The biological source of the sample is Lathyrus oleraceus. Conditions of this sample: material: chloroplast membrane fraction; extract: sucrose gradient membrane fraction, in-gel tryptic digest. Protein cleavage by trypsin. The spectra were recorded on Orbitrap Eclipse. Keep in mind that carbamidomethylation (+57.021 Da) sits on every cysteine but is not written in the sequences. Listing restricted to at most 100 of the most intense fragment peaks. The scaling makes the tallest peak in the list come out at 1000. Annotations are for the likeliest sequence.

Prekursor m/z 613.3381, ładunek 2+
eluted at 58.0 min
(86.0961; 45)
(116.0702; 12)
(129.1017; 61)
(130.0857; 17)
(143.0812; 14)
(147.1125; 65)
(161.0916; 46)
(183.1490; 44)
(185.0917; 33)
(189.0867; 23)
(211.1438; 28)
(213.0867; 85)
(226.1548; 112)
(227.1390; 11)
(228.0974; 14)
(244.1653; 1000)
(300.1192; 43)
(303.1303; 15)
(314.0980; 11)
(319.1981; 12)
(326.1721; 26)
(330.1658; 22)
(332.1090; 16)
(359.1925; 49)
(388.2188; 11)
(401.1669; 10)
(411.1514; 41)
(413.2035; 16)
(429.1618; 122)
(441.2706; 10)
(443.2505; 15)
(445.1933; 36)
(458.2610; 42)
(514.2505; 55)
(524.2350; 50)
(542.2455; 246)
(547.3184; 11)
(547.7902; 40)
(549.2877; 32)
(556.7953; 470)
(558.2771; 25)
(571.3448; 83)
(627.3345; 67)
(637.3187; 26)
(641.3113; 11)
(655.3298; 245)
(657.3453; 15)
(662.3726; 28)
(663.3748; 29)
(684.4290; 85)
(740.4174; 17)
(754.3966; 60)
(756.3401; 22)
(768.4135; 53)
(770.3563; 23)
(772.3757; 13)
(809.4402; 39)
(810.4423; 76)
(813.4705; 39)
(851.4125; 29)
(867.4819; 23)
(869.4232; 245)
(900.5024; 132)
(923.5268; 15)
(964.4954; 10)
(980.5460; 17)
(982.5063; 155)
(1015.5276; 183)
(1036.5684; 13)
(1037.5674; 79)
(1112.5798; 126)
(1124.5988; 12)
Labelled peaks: [(147.11, "y1+"), (244.17, "y2+"), (359.19, "y3+"), (458.26, "y4+"), (571.34, "y5+"), (684.43, "y6+"), (813.47, "y7+"), (900.50, "y8+"), (1015.53, "y9+"), (1112.58, "y10+"), (556.80, "y10++"), (211.14, "b2+"), (326.17, "b3+"), (413.20, "b4+"), (542.25, "b5+"), (655.33, "b6+"), (768.41, "b7+"), (867.48, "b8+"), (982.51, "b9+"), (129.10, "y1-H2O+"), (130.09, "y1-NH3+"), (226.15, "y2-H2O+"), (227.14, "y2-NH3+"), (547.79, "y10-H2O++"), (524.24, "b5-H2O+"), (637.32, "b6-H2O+"), (964.50, "b9-H2O+"), (183.15, "a2+"), (514.25, "a5+"), (627.33, "a6+"), (740.42, "a7+"), (185.09, "internal PD-CO"), (213.09, "internal PD"), (300.12, "internal PDS"), (314.10, "internal DSE-H2O"), (330.17, "internal SEI"), (332.11, "internal DSE"), (429.16, "internal PDSE"), (441.27, "internal IIVD"), (443.25, "internal SEII"), (445.19, "internal DSEI"), (86.10, "Imm-L/I")]
Rank 1: IPDSEIIVDPK, 99%
Mods: none | Formula: C55H92N12O19 | Monoisotopic mass: 1224.6602 Da | Precursor mass error: +1.2 ppm | From protein: Protein FLUORESCENT IN BLUE LIGHT, chloroplastic (KIW84_045689, A0A9D5AX20) | Residues: 173-183 | Protein's organism: Pisum sativum | Residues whose order the peaks leave open: none
Further peaks fit a co-eluting peptide: TSGGLFLTEATK [z=2] - b2+ 189.09, b4+ 303.13, y3+ 319.20, y5+ 549.29, y6+ 662.37, y7+ 809.44, y10+ 1036.57